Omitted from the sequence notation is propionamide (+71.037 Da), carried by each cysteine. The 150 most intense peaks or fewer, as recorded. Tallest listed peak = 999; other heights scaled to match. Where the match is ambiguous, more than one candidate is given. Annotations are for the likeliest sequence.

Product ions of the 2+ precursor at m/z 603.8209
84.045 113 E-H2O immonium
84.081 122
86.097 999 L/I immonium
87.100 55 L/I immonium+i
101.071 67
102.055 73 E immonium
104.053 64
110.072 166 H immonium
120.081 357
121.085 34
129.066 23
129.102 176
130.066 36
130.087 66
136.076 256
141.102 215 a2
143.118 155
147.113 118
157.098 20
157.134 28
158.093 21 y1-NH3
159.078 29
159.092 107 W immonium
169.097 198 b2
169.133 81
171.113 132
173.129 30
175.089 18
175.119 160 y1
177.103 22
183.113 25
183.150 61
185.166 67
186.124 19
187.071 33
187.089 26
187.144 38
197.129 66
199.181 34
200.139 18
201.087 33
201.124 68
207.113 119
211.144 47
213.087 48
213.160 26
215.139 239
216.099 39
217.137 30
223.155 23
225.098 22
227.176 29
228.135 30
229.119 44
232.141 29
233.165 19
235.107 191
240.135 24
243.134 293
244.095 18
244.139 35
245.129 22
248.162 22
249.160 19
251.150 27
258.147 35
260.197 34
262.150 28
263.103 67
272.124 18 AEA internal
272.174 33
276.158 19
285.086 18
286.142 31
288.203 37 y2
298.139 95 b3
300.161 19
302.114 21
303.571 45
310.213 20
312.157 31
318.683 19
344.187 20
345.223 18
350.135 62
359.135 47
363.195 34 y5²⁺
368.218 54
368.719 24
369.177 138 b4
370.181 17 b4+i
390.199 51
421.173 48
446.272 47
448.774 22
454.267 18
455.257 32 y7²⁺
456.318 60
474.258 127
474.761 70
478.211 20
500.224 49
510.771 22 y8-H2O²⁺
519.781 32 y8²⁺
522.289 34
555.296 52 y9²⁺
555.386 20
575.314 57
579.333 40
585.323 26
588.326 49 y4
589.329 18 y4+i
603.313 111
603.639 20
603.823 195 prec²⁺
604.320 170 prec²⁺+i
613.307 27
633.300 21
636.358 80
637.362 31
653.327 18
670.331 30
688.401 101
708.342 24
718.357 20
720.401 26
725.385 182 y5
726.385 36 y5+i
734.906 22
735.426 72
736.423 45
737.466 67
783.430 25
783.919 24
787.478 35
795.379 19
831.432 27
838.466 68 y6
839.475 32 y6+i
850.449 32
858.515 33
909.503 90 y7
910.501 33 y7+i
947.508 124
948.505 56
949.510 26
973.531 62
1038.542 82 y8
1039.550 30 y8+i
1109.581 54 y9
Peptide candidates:
* PAEAIHNWIR | almost certain
Backbone bonds with an ion: 8 of 9 | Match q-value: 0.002 | Source protein: 10-formyltetrahydrofolate dehydrogenase (ALDH1L1, E1BMG9) | Protein positions: 216-225 | Taxon: Bos taurus | Specificity: one end was not made by the enzyme | Residues whose order the peaks leave open: N7-W8

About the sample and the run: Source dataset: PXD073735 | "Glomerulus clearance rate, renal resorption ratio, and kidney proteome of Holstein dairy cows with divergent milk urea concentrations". Source species: Bos taurus. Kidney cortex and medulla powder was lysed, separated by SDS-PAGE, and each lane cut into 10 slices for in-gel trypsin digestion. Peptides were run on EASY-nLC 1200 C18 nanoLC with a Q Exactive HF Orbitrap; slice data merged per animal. Digestion of the proteins employed trypsin. The mass spectrometer used for acquisition was Q Exactive HF.